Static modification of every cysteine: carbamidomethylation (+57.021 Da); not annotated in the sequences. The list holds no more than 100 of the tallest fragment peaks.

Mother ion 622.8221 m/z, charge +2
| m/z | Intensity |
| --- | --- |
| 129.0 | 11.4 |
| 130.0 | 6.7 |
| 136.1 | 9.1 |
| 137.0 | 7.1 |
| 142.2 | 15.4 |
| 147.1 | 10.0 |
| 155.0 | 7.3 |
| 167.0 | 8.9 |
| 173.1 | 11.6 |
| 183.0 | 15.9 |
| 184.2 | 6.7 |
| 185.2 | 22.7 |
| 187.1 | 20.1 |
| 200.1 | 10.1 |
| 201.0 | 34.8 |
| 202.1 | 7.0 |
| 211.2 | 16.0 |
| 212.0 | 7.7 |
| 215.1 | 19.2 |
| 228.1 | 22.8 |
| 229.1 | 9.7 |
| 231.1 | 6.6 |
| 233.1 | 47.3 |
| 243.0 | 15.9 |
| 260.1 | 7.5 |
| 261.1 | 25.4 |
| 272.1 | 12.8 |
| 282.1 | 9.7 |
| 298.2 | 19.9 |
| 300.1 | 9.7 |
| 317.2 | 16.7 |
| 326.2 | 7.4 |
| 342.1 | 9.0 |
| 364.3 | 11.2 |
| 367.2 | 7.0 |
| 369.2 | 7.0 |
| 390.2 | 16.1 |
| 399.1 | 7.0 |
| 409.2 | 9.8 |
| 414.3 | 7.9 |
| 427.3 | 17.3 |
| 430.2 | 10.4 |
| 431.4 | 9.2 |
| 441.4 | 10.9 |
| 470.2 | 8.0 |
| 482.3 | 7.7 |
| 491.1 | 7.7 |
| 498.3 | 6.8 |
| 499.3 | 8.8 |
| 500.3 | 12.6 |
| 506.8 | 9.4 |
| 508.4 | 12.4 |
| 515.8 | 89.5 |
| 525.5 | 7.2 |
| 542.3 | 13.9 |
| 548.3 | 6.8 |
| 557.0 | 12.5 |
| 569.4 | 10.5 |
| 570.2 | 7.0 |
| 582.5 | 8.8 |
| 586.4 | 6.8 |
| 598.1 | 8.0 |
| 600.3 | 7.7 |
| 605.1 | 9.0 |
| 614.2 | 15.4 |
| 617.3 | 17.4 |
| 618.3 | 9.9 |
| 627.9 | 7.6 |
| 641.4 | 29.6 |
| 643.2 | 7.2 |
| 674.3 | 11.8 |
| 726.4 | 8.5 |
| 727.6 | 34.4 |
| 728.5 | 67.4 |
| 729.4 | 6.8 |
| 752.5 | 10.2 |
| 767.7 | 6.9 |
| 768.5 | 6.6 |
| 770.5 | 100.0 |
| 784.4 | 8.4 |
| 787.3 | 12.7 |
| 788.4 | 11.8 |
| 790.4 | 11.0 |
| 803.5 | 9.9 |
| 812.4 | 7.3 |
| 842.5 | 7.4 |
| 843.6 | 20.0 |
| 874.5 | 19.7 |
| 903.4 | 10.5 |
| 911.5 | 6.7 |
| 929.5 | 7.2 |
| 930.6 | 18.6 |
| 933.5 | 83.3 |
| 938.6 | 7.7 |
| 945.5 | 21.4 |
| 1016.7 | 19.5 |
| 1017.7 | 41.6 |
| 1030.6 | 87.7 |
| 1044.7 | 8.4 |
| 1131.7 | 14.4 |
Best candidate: LTPYEVDELR(+10.01), probability 99%
Molecular formula: C49[13C]6H87N9[15N]4O19; Calculated mass: 1243.6324 Da; Mass error: -2.2 ppm; Share of listed intensity explained: 35%; Observed mass: 1243.630 Da; Residues the ladder does not order: none
Peak labels:
mz,ion
770.5,y6
515.8,y8(2+)
1030.6,y8
933.5,y7
641.4,y5
185.2,y1
187.1,a2
298.2,y2
215.1,b2
427.3,y3
614.2,parent-18(2+)
1131.7,y9
542.3,y4
790.4,a7
136.1,imm Y
929.5,b8-18
586.4,b5-18

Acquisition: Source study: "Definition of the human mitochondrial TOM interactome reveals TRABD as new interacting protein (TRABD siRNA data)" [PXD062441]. Sampled organism(s): Homo sapiens. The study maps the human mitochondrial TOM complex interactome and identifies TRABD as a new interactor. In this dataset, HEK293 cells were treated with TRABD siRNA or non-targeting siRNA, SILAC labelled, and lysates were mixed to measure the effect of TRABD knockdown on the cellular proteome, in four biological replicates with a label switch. Sample details: strain: HEK293 Flp-In T-REx; material: whole cell lysate; medium: SILAC DMEM high glucose with 10% dialyzed FBS; time: 72 h after siRNA transfection; silac mix: TRABD siRNA versus non-targeting siRNA. The sample was digested using trypsin. Spectra were acquired by HCD fragmentation; the instrument was Orbitrap Ascend. Low-resolution MS/MS; allow 0.5 m/z on fragment masses.